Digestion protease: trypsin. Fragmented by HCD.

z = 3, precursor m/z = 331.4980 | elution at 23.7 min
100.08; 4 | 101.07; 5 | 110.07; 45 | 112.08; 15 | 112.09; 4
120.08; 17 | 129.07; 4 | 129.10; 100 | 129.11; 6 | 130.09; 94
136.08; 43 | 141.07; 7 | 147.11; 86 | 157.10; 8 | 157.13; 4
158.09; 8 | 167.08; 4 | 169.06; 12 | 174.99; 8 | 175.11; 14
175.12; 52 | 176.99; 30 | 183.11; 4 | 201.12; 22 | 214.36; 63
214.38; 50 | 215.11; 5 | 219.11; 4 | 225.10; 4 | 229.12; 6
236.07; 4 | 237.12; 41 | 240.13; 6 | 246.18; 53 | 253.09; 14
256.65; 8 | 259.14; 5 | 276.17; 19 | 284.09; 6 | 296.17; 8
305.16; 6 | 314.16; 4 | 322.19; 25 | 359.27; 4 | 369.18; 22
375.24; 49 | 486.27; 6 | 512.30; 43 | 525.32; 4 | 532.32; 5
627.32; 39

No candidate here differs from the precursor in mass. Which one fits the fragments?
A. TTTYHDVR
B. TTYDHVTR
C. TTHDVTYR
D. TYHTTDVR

B fits best. Per candidate, the matched b and y ions number 1 for A, 7 for B, 1 for C and 1 for D.

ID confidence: 0.99
What each peak is:
175.12,y1
375.24,y3
110.07,immonium H
512.30,y4
136.08,immonium Y
627.32,y5
276.17,y2
175.11,a2
158.09,y1-17
256.65,y4^2
305.16,y5-18^2
259.14,y2-17
314.16,y5^2
112.09,immonium R-17